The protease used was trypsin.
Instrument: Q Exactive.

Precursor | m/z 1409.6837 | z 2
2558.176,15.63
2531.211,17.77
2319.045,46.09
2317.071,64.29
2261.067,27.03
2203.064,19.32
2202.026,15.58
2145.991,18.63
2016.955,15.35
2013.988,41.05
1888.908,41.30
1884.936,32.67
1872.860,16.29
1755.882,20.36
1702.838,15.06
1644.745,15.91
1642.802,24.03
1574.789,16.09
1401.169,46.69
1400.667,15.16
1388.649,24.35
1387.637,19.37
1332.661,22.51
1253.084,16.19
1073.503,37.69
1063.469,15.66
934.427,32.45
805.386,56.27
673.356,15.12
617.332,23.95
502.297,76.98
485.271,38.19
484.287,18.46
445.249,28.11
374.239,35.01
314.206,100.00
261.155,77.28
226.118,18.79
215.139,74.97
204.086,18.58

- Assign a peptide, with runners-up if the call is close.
  TLVMLDEQGEQLERIEEGMDQINK
Assignment confidence: secure

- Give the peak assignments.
  261.155: y2+; 374.239: y3+; 502.297: y4+; 617.332: y5+; 805.386: y7+; 934.427: y8+; 1063.469: y9+; 1332.661: y11+; 1574.789: y13+; 1702.838: y14+; 1888.908: y16+; 2016.955: y17+; 2145.991: y18+; 1073.503: y18++; 2261.067: y19+; 1253.084: y21++; 215.139: b2+; 314.206: b3+; 445.249: b4+; 673.356: b6+; 1642.802: b14+; 1755.882: b15+; 1884.936: b16+; 2013.988: b17+; 2202.026: b19+; 2317.071: b20+; 2558.176: b22+; 484.287: y4-H2O+; 485.271: y4-NH3+; 1400.667: p-H2O++; 1401.169: p-NH3++

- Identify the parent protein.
  Synaptosomal-associated protein 25 (SNAP25, P60877, Macaca mulatta), residues 46 to 69; the same sequence is also encoded elsewhere (other genes: 1).